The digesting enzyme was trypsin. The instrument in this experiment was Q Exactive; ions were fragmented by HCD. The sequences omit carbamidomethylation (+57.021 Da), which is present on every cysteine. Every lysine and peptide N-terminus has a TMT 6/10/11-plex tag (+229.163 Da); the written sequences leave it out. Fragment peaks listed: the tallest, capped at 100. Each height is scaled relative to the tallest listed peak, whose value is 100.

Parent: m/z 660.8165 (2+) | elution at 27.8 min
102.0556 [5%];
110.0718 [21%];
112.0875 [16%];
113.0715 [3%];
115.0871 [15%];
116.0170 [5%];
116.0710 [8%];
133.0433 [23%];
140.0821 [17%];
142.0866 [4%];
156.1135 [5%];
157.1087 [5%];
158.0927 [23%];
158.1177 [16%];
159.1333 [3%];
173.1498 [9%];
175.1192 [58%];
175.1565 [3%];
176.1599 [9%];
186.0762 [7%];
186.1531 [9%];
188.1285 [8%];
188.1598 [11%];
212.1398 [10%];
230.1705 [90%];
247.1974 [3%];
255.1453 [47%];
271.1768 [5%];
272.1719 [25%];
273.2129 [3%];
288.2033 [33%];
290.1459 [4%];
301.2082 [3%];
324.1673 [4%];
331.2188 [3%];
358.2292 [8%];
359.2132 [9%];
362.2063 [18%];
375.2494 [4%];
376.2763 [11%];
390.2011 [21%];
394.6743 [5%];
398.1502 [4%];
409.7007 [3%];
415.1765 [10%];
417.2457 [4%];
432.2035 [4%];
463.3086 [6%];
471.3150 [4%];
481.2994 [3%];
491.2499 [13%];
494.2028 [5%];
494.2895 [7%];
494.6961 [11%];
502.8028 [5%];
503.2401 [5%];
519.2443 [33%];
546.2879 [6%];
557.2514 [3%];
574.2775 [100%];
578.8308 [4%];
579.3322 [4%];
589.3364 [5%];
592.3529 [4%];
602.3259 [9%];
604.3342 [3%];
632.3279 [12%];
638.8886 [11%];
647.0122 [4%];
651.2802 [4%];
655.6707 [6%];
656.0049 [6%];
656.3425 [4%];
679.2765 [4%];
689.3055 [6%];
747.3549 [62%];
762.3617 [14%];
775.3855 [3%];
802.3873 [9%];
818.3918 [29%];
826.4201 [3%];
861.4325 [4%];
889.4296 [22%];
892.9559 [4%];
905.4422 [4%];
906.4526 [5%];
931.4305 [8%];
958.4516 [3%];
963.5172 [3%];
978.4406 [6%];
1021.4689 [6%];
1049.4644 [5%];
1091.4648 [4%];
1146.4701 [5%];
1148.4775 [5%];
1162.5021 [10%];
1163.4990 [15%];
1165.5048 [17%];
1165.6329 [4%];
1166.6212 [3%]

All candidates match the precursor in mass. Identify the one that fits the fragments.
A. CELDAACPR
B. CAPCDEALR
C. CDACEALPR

Option: A; peptide: CELDAACPR.

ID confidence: 99%
Peaks accounted for: immonium E at 102.06, immonium R-NH3 at 112.09, immonium C(cam) at 133.04, y1-H2O at 157.11, y1-NH3 at 158.09, y1 at 175.12, tag ion at 230.17, y2-NH3 at 255.15, y2 at 272.17, a1 at 362.21, b1 at 390.20, y3-NH3 at 415.18, y3 at 432.20, a2 at 491.25, y4 at 503.24, b2 at 519.24, y5-NH3 at 557.25, y5 at 574.28, a3 at 604.33, b3 at 632.33, y6 at 689.31, b4 at 747.35, y7 at 802.39, b5 at 818.39, a6 at 861.43, b6 at 889.43, y8 at 931.43, a7 at 1021.47, b7 at 1049.46